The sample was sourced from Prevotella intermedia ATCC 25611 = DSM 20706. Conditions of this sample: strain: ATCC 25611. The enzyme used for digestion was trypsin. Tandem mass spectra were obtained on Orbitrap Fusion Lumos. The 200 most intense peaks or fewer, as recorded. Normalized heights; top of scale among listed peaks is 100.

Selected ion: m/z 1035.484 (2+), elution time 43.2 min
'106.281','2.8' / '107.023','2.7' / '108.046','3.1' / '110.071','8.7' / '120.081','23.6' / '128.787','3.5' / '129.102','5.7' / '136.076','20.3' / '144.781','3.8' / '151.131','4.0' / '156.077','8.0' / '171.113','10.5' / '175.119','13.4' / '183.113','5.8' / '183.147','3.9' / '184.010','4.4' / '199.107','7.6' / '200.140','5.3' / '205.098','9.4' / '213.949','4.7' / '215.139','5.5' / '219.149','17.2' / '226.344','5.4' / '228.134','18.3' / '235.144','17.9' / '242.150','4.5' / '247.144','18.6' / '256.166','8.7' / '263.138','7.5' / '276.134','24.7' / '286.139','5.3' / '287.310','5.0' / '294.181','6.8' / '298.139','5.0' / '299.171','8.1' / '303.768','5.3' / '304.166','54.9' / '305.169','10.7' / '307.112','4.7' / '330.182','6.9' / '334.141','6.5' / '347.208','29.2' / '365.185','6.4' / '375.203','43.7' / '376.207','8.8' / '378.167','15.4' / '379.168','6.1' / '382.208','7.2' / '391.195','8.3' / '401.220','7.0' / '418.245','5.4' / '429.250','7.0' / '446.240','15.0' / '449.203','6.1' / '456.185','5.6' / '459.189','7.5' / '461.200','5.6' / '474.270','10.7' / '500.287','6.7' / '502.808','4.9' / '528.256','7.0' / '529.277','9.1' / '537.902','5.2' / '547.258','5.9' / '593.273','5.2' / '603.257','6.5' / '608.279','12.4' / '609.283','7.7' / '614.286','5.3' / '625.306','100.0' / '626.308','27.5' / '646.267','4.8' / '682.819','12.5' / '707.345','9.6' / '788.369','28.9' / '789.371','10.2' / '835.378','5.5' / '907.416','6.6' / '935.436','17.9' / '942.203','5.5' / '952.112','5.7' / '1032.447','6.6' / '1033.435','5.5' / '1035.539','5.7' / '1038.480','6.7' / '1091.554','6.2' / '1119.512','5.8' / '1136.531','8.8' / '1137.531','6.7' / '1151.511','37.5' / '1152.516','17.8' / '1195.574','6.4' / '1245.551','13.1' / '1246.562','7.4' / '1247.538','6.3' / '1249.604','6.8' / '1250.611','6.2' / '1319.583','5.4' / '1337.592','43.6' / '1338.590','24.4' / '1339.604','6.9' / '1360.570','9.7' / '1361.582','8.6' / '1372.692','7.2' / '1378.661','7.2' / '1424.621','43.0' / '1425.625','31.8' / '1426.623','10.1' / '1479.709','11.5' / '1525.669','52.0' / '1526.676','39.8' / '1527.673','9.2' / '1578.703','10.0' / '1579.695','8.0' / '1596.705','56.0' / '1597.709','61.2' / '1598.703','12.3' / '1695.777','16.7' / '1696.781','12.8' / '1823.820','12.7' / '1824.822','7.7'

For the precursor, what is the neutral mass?
The calculation (m/z − 1.00728) × 2 returns 2068.953 Da.

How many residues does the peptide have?
The peptide is 18 residues long.

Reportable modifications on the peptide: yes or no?
None.

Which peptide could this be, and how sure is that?
VFGAVATSWDTFYPHSER - probable

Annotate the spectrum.
175.119: y_1; 391.195: y_3; 528.256: y_4; 625.306: y_5; 788.369: y_6; 935.436: y_7; 1151.511: y_9; 1337.592: y_10; 1424.621: y_11; 1525.669: y_12; 1596.705: y_13; 1695.777: y_14; 1823.820: y_16; 247.144: b_2; 304.166: b_3; 375.203: b_4; 474.270: b_5; 608.279: y_5-NH3; 1319.583: y_10-H2O; 1578.703: y_13-H2O; 219.149: a_2; 347.208: a_4; 171.113: int(AV); 205.098: int(FG); 228.134: int(GAV); 242.150: int(AVA); 276.134: int(FGA); 299.171: int(GAVA); 110.071: H immonium; 120.081: F immonium; 136.076: Y immonium; 305.169: b_3+i; 376.207: b_4+i; 609.283: y_5-NH3+i; 626.308: y_5+i; 789.371: y_6+i; 1152.516: y_9+i; 1338.590: y_10+i; 1339.604: y_10+2i; 1425.625: y_11+i; 1426.623: y_11+2i; 1526.676: y_12+i; 1527.673: y_12+2i; 1579.695: y_13-H2O+i; 1597.709: y_13+i; 1598.703: y_13+2i; 1696.781: y_14+i; 1824.822: y_16+i